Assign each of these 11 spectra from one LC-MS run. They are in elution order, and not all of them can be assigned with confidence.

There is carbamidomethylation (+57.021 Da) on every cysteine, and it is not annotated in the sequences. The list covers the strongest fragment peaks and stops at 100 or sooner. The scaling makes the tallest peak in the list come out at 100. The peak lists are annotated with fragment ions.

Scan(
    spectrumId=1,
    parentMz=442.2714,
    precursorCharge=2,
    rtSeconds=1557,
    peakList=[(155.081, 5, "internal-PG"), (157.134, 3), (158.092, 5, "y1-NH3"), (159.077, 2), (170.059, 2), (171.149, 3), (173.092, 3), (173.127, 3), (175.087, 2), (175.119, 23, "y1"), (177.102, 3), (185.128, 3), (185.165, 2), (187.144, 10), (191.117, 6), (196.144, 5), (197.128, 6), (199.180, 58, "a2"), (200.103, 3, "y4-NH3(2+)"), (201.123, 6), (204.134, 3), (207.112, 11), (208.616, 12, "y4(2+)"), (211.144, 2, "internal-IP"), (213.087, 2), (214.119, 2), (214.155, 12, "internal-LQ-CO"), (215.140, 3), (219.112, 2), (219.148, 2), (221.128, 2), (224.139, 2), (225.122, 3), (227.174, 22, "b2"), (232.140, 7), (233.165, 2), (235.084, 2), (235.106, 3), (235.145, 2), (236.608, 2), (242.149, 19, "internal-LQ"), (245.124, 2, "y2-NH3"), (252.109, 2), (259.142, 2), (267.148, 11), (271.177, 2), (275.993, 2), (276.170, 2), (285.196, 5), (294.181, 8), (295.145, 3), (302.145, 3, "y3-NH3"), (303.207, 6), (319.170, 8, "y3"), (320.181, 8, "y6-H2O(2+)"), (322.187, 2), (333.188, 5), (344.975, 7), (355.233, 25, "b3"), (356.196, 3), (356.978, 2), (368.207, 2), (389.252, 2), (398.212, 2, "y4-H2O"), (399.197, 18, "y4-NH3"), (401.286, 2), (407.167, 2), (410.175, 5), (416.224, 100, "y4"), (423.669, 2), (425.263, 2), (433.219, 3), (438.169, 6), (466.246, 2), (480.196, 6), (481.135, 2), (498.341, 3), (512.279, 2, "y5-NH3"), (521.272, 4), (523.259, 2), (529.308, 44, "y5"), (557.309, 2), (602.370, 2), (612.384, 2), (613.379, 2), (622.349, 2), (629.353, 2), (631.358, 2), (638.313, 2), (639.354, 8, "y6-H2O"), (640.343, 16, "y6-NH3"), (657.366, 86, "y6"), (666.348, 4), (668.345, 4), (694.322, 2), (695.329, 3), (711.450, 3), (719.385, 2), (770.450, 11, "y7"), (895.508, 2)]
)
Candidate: LLQIPGSR - secure
Calculated mass: 882.5287 Da
Mass error: -0.5 ppm
Likely co-fragmented peptide: HGGGGGGFGGGGFGSR/3 at m/z 440.87, with 252.109: b3 | 480.196: b7 | 523.259: y5 | 694.322: y8

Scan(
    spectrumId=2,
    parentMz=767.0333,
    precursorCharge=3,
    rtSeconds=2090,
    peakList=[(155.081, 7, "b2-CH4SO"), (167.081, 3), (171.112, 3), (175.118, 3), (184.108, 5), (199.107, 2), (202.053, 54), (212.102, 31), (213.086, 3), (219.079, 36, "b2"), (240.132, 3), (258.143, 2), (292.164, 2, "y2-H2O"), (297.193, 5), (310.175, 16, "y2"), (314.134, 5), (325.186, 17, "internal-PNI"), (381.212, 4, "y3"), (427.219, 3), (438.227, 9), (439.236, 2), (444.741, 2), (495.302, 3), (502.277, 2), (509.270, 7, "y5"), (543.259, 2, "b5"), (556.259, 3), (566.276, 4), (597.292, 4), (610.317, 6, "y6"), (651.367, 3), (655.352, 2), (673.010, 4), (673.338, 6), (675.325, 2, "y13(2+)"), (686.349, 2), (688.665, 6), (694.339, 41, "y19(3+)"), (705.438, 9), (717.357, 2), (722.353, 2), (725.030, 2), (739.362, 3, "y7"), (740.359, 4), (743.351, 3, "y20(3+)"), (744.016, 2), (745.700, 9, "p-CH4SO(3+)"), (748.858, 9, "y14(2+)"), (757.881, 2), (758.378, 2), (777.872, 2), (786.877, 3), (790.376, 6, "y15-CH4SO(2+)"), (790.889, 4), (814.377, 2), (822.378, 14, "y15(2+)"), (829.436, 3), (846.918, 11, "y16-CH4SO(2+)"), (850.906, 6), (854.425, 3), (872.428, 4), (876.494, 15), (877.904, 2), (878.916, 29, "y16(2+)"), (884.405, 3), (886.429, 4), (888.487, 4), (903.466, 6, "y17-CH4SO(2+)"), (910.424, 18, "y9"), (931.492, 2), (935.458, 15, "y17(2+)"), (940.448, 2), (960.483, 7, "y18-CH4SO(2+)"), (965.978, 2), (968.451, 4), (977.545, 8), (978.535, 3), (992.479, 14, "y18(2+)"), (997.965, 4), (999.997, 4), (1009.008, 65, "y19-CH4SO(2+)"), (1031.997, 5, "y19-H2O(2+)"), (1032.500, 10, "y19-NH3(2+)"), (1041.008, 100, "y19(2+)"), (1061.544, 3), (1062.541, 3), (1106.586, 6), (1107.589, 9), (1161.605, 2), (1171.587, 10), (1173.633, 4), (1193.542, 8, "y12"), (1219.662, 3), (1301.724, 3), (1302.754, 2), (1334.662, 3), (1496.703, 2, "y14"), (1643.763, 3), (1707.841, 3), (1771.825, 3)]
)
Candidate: AM(+15.99)PNILM(+15.99)FRPADGNETAGAYK - secure
Calculated mass: 2298.0773 Da
Mass error: +0.3 ppm

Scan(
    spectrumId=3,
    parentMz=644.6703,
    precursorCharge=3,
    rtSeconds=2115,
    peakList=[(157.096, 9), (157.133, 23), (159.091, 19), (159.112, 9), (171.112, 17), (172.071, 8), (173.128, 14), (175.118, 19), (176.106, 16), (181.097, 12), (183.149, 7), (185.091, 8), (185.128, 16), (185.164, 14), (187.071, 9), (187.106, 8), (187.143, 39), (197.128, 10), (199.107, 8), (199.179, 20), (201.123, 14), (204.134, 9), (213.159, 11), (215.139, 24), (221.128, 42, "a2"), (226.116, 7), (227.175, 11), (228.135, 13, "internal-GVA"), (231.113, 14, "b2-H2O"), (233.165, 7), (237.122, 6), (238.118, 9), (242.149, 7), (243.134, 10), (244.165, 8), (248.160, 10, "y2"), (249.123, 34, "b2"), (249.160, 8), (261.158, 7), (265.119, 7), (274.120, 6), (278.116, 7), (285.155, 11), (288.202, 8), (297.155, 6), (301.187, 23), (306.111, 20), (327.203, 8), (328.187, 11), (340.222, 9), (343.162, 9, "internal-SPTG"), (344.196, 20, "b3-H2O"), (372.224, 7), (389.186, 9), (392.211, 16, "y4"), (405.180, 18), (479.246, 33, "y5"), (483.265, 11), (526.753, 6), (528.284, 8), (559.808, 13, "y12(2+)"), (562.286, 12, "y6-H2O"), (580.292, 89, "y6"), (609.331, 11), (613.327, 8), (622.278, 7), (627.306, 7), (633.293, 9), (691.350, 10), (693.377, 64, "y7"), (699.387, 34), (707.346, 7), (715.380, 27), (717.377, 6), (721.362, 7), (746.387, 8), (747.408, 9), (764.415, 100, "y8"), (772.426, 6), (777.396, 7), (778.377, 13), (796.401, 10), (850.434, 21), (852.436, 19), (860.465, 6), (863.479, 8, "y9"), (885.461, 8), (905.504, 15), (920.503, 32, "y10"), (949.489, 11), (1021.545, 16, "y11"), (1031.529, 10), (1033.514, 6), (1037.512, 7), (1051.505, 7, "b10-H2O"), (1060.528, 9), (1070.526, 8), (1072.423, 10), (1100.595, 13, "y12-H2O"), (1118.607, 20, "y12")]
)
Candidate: FTITTYSPTGVAITSSGTK - secure
Calculated mass: 1930.9888 Da
Mass error: +0.2 ppm

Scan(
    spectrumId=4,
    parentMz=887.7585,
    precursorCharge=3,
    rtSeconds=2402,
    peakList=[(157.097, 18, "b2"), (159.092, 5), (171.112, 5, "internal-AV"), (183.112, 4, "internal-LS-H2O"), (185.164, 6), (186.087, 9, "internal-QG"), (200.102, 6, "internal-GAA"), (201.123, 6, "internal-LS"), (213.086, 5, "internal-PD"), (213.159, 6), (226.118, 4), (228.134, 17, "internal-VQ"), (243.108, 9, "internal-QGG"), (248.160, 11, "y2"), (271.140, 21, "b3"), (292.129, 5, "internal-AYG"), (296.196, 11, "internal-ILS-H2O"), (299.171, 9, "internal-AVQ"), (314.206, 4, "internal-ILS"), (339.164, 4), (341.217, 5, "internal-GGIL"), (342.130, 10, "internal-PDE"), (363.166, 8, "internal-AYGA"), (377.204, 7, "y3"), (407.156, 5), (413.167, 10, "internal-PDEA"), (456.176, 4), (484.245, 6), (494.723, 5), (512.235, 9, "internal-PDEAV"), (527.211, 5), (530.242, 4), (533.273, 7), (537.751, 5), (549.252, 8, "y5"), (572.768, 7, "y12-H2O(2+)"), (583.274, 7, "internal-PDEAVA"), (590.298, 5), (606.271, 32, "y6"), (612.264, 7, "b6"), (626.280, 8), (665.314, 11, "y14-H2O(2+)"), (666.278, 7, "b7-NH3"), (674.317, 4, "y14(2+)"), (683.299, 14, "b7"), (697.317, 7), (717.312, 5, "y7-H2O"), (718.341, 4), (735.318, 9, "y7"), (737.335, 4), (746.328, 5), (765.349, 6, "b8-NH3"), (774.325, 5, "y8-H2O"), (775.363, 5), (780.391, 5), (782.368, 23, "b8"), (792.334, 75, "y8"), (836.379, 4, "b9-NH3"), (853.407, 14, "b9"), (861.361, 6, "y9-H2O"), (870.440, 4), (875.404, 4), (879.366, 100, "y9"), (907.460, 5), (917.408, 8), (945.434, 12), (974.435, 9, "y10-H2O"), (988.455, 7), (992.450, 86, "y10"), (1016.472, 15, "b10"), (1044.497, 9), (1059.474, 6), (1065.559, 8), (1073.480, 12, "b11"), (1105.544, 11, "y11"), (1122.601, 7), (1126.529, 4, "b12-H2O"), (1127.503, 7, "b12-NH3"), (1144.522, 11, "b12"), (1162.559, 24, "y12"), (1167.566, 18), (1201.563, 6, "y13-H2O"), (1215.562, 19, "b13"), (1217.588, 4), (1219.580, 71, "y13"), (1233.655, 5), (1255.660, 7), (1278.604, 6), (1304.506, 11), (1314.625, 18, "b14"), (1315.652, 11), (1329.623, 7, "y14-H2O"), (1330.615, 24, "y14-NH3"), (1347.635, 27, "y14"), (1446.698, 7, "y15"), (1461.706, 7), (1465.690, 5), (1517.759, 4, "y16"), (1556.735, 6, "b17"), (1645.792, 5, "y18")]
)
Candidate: GVNPDEAVAYGAAVQGGILSGEGGDETK - secure
Calculated mass: 2660.2566 Da
Mass error: -1.1 ppm

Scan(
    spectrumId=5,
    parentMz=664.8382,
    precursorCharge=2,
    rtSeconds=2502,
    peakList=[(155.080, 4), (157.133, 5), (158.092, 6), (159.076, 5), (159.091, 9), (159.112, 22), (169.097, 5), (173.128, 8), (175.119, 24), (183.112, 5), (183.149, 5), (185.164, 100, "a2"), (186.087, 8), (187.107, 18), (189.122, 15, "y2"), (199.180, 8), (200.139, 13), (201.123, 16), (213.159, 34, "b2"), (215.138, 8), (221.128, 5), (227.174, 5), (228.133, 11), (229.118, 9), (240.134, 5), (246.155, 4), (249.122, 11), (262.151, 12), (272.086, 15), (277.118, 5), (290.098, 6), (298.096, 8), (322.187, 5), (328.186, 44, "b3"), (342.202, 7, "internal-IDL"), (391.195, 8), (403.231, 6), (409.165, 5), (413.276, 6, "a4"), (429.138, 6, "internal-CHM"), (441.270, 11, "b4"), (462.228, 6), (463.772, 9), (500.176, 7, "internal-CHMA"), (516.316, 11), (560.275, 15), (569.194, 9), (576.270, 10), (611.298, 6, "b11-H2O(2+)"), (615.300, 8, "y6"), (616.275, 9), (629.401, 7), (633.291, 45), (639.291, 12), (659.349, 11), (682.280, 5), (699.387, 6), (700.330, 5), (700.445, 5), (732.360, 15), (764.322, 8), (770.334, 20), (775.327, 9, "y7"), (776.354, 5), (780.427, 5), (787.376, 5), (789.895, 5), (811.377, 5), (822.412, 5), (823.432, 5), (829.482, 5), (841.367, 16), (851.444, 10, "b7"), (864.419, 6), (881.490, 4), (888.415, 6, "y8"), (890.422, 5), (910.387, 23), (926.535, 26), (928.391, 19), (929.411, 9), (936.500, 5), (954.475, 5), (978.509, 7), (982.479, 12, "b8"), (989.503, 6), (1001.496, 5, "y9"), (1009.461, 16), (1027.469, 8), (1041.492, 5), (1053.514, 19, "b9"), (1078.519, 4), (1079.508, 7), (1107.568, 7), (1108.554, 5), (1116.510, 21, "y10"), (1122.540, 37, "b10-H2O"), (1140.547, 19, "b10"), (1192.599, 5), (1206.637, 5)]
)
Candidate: VIDLICHMASVA - secure
Calculated mass: 1327.6628 Da
Mass error: -0.7 ppm
Likely co-fragmented peptide: VSEDDKLVEYDALLLDR/3 at m/z 665.01, with 175.119: y1 | 187.107: b2 | 403.231: y3 | 516.316: y4 | 629.401: y5 | 787.376: b7 | 1107.568: y9 | 1206.637: y10

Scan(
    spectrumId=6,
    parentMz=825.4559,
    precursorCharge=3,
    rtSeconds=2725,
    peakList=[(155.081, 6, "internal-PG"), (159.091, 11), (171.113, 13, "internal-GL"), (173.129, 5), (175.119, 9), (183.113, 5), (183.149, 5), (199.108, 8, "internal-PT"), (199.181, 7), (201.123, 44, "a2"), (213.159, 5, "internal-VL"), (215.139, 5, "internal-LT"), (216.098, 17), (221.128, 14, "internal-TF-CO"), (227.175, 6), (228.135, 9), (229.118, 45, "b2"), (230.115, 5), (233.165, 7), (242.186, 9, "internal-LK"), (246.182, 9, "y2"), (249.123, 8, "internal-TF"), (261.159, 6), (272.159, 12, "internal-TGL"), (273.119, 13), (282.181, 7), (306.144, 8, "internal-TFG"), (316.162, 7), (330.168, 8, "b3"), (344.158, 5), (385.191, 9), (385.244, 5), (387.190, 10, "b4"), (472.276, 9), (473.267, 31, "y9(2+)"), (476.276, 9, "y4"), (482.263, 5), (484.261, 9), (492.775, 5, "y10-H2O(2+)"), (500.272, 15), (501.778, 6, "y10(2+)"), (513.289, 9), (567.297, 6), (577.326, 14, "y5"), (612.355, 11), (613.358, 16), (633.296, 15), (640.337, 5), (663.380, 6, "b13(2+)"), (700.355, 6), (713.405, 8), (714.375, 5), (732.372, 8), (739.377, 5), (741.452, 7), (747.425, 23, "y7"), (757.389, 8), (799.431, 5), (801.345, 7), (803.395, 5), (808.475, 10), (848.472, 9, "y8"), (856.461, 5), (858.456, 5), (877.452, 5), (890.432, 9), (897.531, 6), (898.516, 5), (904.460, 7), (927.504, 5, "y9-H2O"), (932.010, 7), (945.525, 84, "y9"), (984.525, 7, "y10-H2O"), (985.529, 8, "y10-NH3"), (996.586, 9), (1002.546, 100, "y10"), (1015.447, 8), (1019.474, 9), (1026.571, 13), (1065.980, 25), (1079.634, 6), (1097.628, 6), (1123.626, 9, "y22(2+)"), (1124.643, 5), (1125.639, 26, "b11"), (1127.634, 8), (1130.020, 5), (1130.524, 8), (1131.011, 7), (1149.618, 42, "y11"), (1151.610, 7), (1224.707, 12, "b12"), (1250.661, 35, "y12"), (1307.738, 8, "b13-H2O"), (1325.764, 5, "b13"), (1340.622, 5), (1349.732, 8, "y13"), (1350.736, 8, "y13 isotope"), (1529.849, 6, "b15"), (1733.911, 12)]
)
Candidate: VETGVLKPGMLVTFGPTGLTTEVK - probable
Calculated mass: 2473.3502 Da
Mass error: -1.7 ppm

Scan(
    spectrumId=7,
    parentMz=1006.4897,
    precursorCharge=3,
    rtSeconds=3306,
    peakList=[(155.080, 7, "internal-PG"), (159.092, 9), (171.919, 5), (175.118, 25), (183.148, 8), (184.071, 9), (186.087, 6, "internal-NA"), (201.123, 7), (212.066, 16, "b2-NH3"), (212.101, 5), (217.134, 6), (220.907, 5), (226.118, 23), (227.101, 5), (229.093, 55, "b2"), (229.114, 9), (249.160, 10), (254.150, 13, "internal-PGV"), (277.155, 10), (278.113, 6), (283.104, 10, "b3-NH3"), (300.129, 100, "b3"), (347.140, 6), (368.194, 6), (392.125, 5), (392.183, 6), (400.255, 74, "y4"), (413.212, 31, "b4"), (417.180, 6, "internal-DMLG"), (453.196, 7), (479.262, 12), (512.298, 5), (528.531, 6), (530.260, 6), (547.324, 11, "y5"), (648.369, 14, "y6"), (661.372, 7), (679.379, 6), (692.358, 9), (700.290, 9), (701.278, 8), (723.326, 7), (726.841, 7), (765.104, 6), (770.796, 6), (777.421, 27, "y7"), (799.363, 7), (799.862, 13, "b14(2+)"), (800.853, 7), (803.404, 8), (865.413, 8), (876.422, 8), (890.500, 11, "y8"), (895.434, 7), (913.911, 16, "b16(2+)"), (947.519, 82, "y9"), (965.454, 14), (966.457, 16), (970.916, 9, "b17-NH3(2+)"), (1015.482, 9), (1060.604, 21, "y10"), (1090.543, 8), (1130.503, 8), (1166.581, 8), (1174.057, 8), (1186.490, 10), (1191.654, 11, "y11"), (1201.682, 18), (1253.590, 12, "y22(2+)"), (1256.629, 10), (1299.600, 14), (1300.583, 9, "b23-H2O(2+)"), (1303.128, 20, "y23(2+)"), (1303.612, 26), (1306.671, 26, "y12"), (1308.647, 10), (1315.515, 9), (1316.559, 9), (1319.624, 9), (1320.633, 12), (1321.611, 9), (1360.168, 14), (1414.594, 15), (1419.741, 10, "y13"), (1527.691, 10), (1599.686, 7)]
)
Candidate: NNAIVCNIGHFDNEIDMLGLETFPGVK - secure
Calculated mass: 3016.4423 Da
Mass error: +1.7 ppm

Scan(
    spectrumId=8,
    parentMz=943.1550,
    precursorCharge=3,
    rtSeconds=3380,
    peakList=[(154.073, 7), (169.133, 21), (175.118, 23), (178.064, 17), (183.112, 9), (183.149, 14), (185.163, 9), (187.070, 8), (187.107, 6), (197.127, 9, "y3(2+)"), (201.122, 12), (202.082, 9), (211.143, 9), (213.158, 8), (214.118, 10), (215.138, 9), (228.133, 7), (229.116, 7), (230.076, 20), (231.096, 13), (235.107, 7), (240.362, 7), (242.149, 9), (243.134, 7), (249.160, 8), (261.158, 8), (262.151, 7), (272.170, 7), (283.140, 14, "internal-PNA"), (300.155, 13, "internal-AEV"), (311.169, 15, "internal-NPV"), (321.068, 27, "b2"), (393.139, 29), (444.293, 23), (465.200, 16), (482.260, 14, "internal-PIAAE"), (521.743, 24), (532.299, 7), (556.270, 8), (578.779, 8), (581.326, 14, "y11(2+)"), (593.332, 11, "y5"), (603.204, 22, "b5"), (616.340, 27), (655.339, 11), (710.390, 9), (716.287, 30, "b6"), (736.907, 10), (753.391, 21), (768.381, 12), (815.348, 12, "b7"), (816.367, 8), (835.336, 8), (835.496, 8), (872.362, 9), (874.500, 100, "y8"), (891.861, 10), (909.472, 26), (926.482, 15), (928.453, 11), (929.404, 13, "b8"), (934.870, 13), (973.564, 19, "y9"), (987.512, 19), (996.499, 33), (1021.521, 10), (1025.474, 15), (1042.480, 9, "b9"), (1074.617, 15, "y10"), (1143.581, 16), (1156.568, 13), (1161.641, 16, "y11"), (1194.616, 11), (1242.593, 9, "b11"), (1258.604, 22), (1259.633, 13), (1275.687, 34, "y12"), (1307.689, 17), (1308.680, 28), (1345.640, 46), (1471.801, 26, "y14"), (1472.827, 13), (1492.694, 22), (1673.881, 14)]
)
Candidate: CCPNAIVNLISNPVNSTVPIAAEVFK - secure
Calculated mass: 2826.4408 Da
Mass error: +0.8 ppm

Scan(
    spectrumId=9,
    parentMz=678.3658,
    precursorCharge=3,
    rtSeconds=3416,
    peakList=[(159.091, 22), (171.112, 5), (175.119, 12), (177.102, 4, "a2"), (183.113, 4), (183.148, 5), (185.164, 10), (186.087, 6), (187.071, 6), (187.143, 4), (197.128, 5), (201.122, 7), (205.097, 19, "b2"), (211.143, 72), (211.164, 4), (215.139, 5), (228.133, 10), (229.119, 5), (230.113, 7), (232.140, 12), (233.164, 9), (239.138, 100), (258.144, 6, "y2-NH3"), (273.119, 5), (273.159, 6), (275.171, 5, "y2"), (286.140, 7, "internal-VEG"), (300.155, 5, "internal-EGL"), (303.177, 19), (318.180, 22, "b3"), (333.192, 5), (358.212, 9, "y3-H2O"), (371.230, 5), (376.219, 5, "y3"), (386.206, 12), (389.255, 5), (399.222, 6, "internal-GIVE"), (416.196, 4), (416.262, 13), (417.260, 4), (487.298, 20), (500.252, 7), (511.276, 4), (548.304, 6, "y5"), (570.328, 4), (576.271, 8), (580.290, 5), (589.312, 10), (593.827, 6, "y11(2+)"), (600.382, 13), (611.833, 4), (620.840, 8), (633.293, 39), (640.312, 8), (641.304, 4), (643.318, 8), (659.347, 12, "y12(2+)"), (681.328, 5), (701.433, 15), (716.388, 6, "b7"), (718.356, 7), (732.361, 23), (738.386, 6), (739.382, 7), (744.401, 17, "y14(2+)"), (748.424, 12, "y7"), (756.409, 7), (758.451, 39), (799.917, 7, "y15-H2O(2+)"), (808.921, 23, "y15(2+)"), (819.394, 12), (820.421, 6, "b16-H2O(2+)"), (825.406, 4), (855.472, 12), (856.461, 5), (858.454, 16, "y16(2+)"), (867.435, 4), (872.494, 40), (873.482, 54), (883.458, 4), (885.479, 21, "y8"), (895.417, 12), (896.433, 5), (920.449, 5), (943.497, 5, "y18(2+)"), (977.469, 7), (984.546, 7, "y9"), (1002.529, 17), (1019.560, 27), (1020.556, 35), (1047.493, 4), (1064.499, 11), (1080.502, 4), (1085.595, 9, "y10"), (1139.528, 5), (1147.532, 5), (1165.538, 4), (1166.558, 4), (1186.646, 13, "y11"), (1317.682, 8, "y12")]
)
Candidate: FGIVEGLMTTVHSLTATQK - uncertain / FGIVEGLMTTVHSITATQK - uncertain
The I/L forms fit the peaks equally well.

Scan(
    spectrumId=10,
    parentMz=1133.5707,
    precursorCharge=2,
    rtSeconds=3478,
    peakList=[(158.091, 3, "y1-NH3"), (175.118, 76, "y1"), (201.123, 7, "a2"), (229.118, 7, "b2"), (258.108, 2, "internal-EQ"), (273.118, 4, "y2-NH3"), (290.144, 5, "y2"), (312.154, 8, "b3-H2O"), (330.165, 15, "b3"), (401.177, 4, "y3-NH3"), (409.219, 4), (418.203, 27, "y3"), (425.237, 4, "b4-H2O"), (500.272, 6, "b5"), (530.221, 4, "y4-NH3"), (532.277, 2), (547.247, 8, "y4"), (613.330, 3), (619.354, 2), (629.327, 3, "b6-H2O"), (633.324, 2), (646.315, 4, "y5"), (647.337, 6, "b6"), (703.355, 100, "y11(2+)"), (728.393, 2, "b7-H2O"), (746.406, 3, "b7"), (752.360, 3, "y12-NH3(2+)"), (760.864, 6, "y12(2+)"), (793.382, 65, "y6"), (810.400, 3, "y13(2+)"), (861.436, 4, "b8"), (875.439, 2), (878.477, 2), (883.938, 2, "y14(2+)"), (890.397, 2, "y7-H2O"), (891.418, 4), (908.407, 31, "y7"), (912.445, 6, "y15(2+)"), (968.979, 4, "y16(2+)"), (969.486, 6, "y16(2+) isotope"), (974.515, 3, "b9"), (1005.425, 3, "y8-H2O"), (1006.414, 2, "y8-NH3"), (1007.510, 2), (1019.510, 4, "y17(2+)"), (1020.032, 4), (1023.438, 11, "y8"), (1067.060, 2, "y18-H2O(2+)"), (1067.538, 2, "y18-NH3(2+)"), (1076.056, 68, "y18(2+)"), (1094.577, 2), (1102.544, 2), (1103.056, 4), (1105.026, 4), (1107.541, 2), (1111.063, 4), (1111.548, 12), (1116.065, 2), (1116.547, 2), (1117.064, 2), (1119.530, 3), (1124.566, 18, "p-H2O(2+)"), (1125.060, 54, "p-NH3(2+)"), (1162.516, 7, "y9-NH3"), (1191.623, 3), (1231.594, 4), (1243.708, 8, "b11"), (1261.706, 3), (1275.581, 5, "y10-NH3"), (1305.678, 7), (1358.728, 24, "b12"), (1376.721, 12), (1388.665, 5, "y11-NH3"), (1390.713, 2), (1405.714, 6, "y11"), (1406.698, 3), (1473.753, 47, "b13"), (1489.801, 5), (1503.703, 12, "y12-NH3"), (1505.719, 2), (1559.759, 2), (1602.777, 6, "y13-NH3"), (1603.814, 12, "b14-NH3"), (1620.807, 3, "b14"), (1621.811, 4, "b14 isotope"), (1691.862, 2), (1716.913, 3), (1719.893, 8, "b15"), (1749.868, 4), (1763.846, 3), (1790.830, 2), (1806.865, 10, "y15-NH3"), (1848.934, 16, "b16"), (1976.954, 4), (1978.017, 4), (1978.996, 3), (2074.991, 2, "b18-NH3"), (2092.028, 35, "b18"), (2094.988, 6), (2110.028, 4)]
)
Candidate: DITLGFVDLLRDDFVEQDR - secure
Calculated mass: 2265.1277 Da
Mass error: -0.4 ppm

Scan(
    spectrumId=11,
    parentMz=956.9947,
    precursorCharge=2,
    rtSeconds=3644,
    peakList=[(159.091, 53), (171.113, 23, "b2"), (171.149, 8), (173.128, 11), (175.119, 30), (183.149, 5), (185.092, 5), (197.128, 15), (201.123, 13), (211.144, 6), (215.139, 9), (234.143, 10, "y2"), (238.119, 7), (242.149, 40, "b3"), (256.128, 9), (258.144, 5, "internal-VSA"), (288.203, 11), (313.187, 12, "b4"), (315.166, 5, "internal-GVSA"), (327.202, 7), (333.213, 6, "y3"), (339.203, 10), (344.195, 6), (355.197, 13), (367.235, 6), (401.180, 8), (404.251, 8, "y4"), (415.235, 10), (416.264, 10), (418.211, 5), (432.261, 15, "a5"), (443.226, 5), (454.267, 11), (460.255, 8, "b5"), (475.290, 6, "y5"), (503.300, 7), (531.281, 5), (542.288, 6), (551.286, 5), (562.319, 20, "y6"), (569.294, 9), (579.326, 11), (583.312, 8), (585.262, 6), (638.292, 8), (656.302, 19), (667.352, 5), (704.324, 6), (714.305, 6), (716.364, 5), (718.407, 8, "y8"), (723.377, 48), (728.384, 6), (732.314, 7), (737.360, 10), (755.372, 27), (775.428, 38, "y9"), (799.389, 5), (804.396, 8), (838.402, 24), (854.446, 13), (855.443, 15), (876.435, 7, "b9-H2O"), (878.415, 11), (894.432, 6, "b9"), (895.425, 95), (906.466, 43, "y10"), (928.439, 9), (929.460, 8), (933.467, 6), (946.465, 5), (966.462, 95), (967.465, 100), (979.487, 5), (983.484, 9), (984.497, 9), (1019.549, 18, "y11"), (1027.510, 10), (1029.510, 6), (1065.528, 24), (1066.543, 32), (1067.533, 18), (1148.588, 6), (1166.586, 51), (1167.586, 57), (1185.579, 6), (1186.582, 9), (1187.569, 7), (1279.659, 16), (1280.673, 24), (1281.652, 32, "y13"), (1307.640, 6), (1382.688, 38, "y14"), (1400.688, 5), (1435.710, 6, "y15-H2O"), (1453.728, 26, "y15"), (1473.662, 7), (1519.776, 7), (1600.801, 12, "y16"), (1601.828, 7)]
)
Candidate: GLAAFATDFLMGGVSAAVSK - secure
Calculated mass: 1911.9764 Da
Mass error: -0.8 ppm

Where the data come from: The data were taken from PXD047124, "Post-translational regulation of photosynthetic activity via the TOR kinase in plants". The biological material was derived from Nicotiana benthamiana. The study asks how TOR kinase regulates the chloroplast ppGpp synthase RSH3. Proteomic runs in Nicotiana benthamiana leaves test proximity labelling of proteins by TurboID-LST8 against a TurboID-YFP control (with or without co-expressed RSH3-GFP, 30 min or 2 h biotin). They also map phosphosites on immunoprecipitated RSH3 N-terminal region-GFP after TOR inhibition with AZD-8055 or a mock control. The sample: material: leaf; treatment: biotin labelling; time: 30 min; extract: streptavidin enrichment of biotinylated proteins. Proteins were cut into peptides with trypsin. Fragmentation by HCD; spectra measured on Q Exactive.